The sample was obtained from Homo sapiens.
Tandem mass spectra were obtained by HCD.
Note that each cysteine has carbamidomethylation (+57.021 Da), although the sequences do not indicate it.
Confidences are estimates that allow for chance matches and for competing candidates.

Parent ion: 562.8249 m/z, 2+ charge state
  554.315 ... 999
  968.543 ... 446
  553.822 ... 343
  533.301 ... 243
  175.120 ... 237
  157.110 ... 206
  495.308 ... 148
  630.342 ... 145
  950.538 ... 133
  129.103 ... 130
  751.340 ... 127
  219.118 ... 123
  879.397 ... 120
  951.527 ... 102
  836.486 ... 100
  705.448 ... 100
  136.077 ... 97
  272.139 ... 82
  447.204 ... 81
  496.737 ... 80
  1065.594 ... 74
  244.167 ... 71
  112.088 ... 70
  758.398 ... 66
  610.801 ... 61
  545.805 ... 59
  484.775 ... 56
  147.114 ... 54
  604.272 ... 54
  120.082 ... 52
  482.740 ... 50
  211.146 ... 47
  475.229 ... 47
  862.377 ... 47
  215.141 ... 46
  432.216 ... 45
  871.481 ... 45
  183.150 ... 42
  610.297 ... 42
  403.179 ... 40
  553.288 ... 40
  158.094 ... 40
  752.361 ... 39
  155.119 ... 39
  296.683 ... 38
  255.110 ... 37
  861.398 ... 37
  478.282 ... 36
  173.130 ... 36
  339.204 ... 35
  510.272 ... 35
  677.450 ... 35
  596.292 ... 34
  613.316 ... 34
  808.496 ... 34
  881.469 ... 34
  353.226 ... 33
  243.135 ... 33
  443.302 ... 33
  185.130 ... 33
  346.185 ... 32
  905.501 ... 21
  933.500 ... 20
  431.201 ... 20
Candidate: RPLQPLMNR
Certainty: 99%
Mods: none; Formula: C48H85N17O12S; Precursor error: +6.1 ppm; Bonds covered: 8 of 8; Order taken from the database: none
Fragment matches:
mz,ion
175.12,y1
630.34,y5
758.40,y6
871.48,y7
968.54,y8
484.78,y8^2+
495.31,b4
296.68,b5^2+
705.45,b6
353.23,b6^2+
836.49,b7
950.54,b8
157.11,y1-H2O
158.09,y1-NH3
272.14,y2-NH3
403.18,y3-NH3
613.32,y5-NH3
951.53,y8-NH3
478.28,b4-NH3
933.50,b8-NH3
677.45,a6
808.50,a7
553.82,parent-H2O^2+
554.32,parent-NH3^2+
183.15,int(PL-CO)
211.15,int(PL)
339.20,int(PLQ)
112.09,imm. R-NH3